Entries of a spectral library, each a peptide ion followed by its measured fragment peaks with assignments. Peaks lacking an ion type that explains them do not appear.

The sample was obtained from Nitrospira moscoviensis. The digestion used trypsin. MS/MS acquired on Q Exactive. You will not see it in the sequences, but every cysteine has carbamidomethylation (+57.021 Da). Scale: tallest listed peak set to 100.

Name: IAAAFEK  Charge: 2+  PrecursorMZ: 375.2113
{84.081, 14} (imm(K-NH3)); {86.097, 100} (imm(L/I))
{120.081, 20} (imm(F)); {129.102, 22} (y1-H2O)
{130.086, 15} (y1-NH3); {147.112, 54} (y1)
{157.133, 16} (a2); {185.128, 6} (b2)
{214.118, 5} (internal-AAA); {258.144, 6} (y2-H2O)
{276.155, 6} (y2); {277.117, 4} (internal-FE)
{423.222, 6} (y3); {565.294, 6} (y5)
{636.331, 7} (y6)
Est. probability: 99%

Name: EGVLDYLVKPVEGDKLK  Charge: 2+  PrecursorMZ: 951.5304
{136.074, 13} (imm(Y)); {147.112, 12} (y1)
{187.070, 34} (b2); {249.158, 15} (internal-YL-CO)
{260.195, 15} (y2); {277.154, 20} (internal-YL)
{286.139, 50} (b3); {381.213, 15} (b4-H2O)
{392.179, 25} (internal-LDY); {496.239, 40} (b5-H2O)
{560.339, 23} (y5); {626.313, 38} (internal-PVEGDK)
{659.294, 15} (b6-H2O); {677.311, 18} (b6)
{772.387, 18} (b7-H2O); {790.398, 17} (b7)
{867.484, 17} (y8-H2O); {885.499, 100} (y8)
{1013.596, 31} (y9); {1112.657, 29} (y10)
{1503.822, 17} (y13)
Est. probability: 99%

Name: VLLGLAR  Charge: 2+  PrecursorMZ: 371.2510
{72.081, 75} (imm(V)); {86.097, 100} (imm(L/I))
{158.092, 4} (y1-NH3); {171.113, 4} (internal-LG)
{175.118, 20} (y1); {185.164, 71} (a2)
{213.159, 22} (b2); {229.128, 12} (y2-NH3)
{416.260, 29} (y4); {529.343, 66} (y5)
{642.426, 5} (y6)
Est. probability: 98%